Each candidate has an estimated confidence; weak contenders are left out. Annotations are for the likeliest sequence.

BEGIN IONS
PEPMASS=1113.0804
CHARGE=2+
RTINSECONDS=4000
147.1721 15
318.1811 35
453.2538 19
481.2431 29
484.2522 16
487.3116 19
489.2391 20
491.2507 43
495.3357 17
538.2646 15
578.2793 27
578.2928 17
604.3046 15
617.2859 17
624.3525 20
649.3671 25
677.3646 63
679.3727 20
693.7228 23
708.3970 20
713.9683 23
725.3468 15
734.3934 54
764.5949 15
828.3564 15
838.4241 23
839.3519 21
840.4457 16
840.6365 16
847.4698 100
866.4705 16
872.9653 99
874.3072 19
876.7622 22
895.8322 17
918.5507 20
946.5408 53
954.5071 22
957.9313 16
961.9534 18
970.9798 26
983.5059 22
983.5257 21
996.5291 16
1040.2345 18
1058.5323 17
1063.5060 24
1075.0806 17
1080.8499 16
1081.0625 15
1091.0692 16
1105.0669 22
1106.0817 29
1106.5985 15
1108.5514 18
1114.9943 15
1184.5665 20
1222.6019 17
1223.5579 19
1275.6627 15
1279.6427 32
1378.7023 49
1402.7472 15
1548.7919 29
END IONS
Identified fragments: 491.2507 y4, 578.2793 y5, 725.3468 y6, 838.4241 y7, 1108.5514 y10, 1222.6019 y11, 1279.6427 y12, 1378.7023 y13, 1548.7919 y15, 872.9653 y17++, 954.5071 y18++, 318.1811 b3, 481.2431 b4, 578.2928 b5, 677.3646 b6, 734.3934 b7, 847.4698 b8, 946.5408 b9, 649.3671 a6, 918.5507 a9
Top candidate: IFGYPVGIVGNNGVLFSE[Carbamidomethyl]SAK (70%)

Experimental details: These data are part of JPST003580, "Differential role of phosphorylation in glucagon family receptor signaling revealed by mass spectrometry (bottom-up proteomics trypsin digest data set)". Organism(s): Homo sapiens. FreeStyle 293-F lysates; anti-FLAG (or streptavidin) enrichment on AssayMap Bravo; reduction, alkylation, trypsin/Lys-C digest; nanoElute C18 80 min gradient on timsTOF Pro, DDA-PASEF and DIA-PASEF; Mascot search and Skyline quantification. Sample details: strain: FreeStyle 293-F; material: cells; treatment: glucagon (1-29); dose: 1 µM; time: 10 min. enzyme=trypsin.